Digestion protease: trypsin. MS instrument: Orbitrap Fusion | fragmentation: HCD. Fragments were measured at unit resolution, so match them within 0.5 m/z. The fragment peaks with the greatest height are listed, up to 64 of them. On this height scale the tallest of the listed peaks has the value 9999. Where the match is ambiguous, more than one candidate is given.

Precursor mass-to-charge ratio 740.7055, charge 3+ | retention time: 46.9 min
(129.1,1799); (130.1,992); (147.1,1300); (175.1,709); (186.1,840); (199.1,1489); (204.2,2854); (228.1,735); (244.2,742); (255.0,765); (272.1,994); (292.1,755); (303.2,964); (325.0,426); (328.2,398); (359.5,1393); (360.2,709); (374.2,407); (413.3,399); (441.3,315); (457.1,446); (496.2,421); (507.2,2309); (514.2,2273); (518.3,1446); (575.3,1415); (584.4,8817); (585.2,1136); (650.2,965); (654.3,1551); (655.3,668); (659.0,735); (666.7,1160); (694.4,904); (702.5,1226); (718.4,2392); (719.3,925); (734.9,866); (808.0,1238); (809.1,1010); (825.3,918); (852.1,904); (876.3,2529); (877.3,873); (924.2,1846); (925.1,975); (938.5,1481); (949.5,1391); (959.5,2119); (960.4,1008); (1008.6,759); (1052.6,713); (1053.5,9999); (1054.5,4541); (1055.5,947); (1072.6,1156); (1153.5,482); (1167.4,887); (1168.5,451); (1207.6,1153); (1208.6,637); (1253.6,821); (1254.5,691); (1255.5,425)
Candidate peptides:
- DRPIVIMLDPGHGGEDSGAVGK, 0.99
PTMs: none | Monoisotopic mass: 2219.1005 Da | Error: -2.6 ppm | Matched intensity: 63% | Backbone bonds with an ion: 13 of 21 | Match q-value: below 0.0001 | Measured neutral mass: 2219.095 Da
Peak annotations: 129.1 = y1-H2O, 147.1 = y1, 186.1 = y2-H2O, 204.2 = y2, 244.2 = a2, 255.0 = b2-NH3, 272.1 = b2, 303.2 = y3, 374.2 = y4, 507.2 = y11++, 518.3 = y6, 575.3 = y13-H2O++, 584.4 = y13++, 694.4 = b6, 702.5 = y21+++, 734.9 = precursor-H2O+++, 825.3 = b7, 852.1 = b16++, 876.3 = y10, 877.3 = y10 M+1, 924.2 = b18++, 938.5 = b8, 959.5 = b19++, 1053.5 = b9, 1054.5 = b9 M+1, 1167.4 = y13, 1168.5 = y13 M+1, 1207.6 = b11, 1208.6 = b11 M+1